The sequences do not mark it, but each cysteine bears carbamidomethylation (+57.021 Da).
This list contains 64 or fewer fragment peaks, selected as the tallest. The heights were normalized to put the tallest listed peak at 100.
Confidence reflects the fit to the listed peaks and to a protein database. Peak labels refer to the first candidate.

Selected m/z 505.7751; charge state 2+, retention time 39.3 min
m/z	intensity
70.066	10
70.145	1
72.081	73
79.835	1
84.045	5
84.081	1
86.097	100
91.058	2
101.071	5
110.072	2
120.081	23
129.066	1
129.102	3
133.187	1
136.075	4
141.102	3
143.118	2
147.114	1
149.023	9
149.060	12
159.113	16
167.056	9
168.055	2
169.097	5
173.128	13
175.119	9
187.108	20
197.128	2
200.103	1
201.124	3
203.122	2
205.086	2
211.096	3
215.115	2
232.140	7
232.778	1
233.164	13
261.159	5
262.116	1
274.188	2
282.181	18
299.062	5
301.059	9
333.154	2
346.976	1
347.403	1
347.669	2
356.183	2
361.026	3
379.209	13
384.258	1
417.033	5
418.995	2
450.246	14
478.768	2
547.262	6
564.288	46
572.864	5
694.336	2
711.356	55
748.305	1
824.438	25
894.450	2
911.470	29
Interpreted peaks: y1 +R 175.119, y2 +G 232.140, y3 +F 379.209, y4 +A 450.246, y5 +N 564.288, y6 +F 711.356, y6²⁺ 356.183, y7 +L 824.438, y8 +S 911.470, b2 +VS 187.108, y2-NH3 215.115, y5-NH3 547.262, y6-NH3 694.336, y6-NH3²⁺ 347.669, y8-NH3 894.450, b2-H2O 169.097, b3-H2O 282.181, a2 159.113, internal-SL-CO 173.128, internal-SL 201.124, internal-LF-CO 233.164, internal-LF 261.159, internal-FN 262.116, internal-FNA 333.154, immonium V 72.081, immonium L/I 86.097, immonium F 120.081
Best match: VSLFNAFGR
Certainty: high
Formula: C47H71N13O12; Theoretical neutral mass: 1009.5345 Da; Error: +1.1 ppm; Matched intensity: 80%; Backbone bonds with an ion: 8 of 8; Protein's organism: Homo sapiens; Observed mass: 1009.536 Da; Residues the ladder does not order: none

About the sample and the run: The sample originates from Homo sapiens. The sample: run type: fraction series; strain: Hep3B; material: cells; health: hepatocellular carcinoma; method: Q Exactive, data-dependent LC-MS/MS; fraction: fraction 19. Fragmented using HCD.